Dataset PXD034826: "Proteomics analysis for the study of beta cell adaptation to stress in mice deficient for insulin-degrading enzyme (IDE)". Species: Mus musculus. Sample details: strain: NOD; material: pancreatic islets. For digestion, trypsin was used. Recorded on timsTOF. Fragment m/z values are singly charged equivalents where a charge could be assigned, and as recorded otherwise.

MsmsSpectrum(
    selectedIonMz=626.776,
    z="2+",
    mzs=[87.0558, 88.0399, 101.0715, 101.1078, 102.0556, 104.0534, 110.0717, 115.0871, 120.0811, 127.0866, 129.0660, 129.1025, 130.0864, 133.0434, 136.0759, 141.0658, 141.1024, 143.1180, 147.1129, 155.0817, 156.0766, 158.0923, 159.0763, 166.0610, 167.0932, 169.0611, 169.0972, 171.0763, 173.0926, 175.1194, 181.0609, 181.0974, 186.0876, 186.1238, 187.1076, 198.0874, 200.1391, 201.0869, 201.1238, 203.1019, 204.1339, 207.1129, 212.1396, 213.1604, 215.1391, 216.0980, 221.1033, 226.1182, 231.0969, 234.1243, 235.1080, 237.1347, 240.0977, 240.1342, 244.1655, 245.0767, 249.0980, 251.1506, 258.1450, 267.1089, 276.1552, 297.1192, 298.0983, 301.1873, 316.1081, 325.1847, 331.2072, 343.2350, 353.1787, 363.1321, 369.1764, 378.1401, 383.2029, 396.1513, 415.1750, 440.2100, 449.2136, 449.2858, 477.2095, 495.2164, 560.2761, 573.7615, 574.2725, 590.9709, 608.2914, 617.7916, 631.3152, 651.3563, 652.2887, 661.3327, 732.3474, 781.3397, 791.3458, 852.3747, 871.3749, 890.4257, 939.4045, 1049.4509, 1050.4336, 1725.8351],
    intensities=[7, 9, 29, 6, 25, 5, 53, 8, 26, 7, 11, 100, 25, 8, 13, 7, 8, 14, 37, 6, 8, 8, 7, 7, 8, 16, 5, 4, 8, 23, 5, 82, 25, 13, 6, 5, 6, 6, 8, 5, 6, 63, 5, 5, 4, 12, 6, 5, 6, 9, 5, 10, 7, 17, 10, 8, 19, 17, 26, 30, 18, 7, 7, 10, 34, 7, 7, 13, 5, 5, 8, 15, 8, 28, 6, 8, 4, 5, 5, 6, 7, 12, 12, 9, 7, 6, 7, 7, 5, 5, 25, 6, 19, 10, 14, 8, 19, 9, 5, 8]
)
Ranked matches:
- GQQSAEEDNFK	fairly confident, 90%
Modified residues: none
Protein match: Mortality factor 4-like protein 2 (Morf4l2, Q9R0Q4)
Protein positions: 12-22
Annotated peaks:
129.1025	y1-18
147.1129	y1
101.0715	immonium Q
120.0811	immonium F
102.0556	immonium E
130.0864	y1-17
186.0876	b2
939.4045	y8
169.0611	b2-17
852.3747	y7
88.0399	immonium D
1049.4509	y9-18
158.0923	a2
297.1192	b3-17
87.0558	immonium N
781.3397	y6
101.1078	immonium K
1050.4336	y9-17
652.2887	y5